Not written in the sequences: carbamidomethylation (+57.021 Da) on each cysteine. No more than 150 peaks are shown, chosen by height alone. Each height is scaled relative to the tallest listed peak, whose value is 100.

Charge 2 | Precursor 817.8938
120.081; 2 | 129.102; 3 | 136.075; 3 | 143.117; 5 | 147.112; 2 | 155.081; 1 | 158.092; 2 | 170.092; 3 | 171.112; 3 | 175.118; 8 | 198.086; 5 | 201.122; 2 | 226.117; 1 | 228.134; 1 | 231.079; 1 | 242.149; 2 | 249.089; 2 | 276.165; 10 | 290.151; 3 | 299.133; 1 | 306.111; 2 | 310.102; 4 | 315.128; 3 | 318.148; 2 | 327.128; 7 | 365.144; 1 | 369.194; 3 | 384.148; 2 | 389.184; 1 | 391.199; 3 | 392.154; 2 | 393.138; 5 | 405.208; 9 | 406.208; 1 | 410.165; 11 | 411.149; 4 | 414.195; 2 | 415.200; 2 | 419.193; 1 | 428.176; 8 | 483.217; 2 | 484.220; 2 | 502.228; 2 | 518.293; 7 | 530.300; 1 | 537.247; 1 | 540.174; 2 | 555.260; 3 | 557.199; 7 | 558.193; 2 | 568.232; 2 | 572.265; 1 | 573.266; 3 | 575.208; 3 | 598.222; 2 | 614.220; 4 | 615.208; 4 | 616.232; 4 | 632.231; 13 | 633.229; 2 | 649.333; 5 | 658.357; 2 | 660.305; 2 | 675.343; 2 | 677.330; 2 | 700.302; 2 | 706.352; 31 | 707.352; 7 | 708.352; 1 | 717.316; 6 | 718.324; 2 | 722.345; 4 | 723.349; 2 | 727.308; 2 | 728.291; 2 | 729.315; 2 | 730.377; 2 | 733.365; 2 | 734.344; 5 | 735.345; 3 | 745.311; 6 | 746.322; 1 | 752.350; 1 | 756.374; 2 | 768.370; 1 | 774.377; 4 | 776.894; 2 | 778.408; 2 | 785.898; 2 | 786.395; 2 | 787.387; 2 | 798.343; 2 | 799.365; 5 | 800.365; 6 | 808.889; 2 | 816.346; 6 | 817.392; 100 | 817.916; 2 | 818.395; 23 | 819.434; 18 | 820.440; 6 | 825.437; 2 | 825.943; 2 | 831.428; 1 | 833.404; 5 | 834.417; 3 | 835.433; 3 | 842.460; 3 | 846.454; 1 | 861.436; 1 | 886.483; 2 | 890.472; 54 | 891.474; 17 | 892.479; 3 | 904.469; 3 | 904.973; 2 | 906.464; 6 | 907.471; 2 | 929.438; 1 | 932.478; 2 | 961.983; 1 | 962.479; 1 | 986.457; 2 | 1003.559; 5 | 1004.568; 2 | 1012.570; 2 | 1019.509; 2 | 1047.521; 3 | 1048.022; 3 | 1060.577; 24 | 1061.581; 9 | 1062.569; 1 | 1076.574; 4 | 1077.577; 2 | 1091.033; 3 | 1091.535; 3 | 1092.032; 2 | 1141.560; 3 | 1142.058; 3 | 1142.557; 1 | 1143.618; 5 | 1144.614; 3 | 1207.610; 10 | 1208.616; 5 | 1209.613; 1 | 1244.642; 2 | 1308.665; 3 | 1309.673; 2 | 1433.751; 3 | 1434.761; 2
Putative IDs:
1. ANET(fo)MGIALGMIETR, probability 65%
Neutral mass: 1633.773 Da
Annotation:
| m/z | ion |
|---|---|
| 175.118 | y1 |
| 276.165 | y2 |
| 405.208 | y3 |
| 518.293 | y4 |
| 649.333 | y5 |
| 706.352 | y6 |
| 890.472 | y8 |
| 1003.559 | y9 |
| 1060.577 | y10 |
| 315.128 | b3 |
| 575.208 | b5 |
| 632.231 | b6 |
| 745.311 | b7 |
| 929.438 | b9 |
| 986.457 | b10 |
| 557.199 | b5-H2O |
| 614.220 | b6-H2O |
| 615.208 | b6-NH3 |
| 727.308 | b7-H2O |
| 728.291 | b7-NH3 |
| 798.343 | b8-H2O |
| 158.092 | a2 |
| 717.316 | a7 |
| 808.889 | parent-H2O 2+ |
| 143.117 | internal GI-CO |
| 171.112 | internal GI |
| 242.149 | internal GIA |
| 406.208 | y3 M+1 |
| 633.229 | b6 M+1 |
| 707.352 | y6 M+1 |
| 708.352 | y6 M+2 |
| 718.324 | a7 M+1 |
| 891.474 | y8 M+1 |
| 892.479 | y8 M+2 |
| 1004.568 | y9 M+1 |
| 1061.581 | y10 M+1 |

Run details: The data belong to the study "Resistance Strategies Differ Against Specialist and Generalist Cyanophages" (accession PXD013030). Sample conditions: organism: Synechococcus; treatment: cyanophage infection. The proteins underwent trypsin digestion. Precursors were fragmented using HCD; instrument: Q Exactive.